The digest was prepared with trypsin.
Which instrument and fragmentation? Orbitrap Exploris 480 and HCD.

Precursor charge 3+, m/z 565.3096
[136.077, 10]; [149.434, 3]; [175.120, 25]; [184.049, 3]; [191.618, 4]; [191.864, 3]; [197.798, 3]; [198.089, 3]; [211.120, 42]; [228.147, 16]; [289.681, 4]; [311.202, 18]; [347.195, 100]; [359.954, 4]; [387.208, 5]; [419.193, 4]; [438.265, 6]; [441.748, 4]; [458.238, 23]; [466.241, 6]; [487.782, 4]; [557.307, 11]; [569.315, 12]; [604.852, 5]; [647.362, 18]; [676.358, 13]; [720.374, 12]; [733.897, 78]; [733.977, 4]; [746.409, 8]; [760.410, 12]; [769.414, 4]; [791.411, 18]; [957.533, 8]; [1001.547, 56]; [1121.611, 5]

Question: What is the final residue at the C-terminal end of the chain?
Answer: Arginine (R).

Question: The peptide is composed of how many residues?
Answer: Residue count: 15.

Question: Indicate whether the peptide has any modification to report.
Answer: Nope.

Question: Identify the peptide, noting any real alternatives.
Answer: ARPPRDPLAYVGPER
Conf.: 0.99
Not ruled out: none found

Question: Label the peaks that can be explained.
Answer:
| m/z | ion |
|---|---|
| 136.077 | imm Y |
| 175.120 | y1 |
| 211.120 | b2-NH3 |
| 228.147 | b2 |
| 289.681 | b5++ |
| 347.195 | b6++ |
| 387.208 | b7-NH3++ |
| 458.238 | y4 |
| 466.241 | internal PPRD |
| 487.782 | b9++ |
| 557.307 | y5 |
| 569.315 | b10++ |
| 647.362 | b12++ |
| 676.358 | b6-NH3 |
| 720.374 | y6 |
| 733.897 | y13++ |
| 760.410 | b14++ |
| 791.411 | y7 |
| 957.533 | b9-NH3 |
| 1001.547 | y9 |

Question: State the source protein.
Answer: DNA helicase (LOC113503603, A0A7E5WL95), residues 930 to 944.